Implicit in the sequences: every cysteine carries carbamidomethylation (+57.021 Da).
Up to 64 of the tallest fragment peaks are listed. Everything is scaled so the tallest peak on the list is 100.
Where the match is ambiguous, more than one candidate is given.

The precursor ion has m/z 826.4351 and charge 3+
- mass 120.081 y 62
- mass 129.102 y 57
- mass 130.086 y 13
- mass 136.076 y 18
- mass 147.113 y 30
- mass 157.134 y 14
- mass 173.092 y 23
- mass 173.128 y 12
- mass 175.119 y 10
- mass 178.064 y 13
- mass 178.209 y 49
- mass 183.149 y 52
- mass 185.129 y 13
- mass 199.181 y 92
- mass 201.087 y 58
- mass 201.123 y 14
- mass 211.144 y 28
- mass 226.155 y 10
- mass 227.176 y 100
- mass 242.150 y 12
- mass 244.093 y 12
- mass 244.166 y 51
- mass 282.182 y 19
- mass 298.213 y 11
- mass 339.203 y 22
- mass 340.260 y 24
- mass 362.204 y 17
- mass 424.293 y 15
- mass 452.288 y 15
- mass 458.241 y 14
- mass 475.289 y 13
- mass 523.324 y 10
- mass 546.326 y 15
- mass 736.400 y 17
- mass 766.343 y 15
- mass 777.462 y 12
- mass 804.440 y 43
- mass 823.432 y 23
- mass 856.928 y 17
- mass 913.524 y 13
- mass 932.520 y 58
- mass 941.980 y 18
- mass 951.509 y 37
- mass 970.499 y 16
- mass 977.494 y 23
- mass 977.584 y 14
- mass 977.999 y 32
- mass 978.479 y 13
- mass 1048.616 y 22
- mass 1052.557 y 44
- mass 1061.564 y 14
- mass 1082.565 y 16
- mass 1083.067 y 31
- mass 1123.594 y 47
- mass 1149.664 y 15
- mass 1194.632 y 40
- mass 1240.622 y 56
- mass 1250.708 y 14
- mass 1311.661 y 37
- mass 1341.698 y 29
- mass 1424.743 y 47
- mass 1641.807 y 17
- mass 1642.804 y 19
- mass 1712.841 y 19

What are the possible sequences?
1. AEIPIAGIAGDQFAATFGQACLKK, 99%

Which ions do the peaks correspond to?
immonium F: 120.081
b2: 201.087
y1-18: 129.102
y10: 1123.594
y9: 1052.557
y7: 804.440
y11: 1194.632
y8: 951.509
y19^2+ isotope: 977.999
y21^2+ isotope: 1083.067
y1: 147.113
y12: 1341.698
y19^2+: 977.494
a2: 173.092
internal-PIAG: 339.203
y15 isotope: 1642.804
y16: 1712.841
internal-PIA: 282.182
y18^2+: 941.980
y16^2+: 856.928
y15: 1641.807
y21^2+: 1082.565
internal-PIAGI: 452.288
y1-17: 130.086
internal-IAG: 242.150
internal-AGD: 244.093
internal-PIAGIA: 523.324

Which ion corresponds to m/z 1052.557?
The m/z 1052.557 peak is y9, meaning the last 9 residues (TFGQACLKK), charge 1+.

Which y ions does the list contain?
y1, y7, y8, y9, y10, y11, y12, y15, y16, y18, y19 and y21.

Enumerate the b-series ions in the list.
b2.

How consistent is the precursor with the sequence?
Error in ppm: +2.0 (calculated m/z 826.4334).